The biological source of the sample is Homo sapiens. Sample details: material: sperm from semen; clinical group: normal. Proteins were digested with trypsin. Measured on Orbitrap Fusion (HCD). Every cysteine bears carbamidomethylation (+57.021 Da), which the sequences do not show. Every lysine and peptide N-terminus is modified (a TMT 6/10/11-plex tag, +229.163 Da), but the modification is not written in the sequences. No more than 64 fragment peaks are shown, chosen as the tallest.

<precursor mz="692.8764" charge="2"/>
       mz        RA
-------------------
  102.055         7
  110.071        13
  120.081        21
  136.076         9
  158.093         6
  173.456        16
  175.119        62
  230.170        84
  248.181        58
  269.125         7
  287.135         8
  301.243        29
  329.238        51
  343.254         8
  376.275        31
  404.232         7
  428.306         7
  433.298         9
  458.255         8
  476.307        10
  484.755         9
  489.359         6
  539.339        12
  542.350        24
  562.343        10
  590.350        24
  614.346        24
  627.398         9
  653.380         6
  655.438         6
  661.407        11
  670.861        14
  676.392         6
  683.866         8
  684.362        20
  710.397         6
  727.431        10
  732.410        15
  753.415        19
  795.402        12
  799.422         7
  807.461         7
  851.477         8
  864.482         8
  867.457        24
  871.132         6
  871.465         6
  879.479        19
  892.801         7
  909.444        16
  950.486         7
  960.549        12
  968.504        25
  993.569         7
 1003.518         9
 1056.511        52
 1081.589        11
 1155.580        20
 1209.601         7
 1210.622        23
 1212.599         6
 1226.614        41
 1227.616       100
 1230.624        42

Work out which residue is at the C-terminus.
The residue is arginine (R).

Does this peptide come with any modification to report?
No reportable modification.

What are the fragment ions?
m/z 175.119: y(1) +R
m/z 795.402: y(6)
m/z 909.444: y(7) +N
m/z 1056.511: y(8) +F
m/z 329.238: b(1) +V
m/z 476.307: b(2) +F
m/z 590.350: b(3) +N
m/z 753.415: b(4) +Y
m/z 867.457: b(5) +N
m/z 968.504: b(6) +T
m/z 1081.589: b(7) +L
m/z 1210.622: b(8) +E
m/z 158.093: y(1)-NH3
m/z 287.135: y(2)-NH3
m/z 950.486: b(6)-H2O
m/z 301.243: a(1)
m/z 683.866: precursor-H2O++
m/z 684.362: precursor-NH3++
m/z 102.055: E immonium
m/z 120.081: F immonium
m/z 136.076: Y immonium
m/z 230.170: intact tag

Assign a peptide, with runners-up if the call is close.
1. VFNYNTLER (near certain)

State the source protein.
Coatomer subunit beta' (COPB2, P35606), residues 83 to 91.

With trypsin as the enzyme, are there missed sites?
Zero missed sites.

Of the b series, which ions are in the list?
b1, b2, b3, b4, b5, b6, b7 and b8.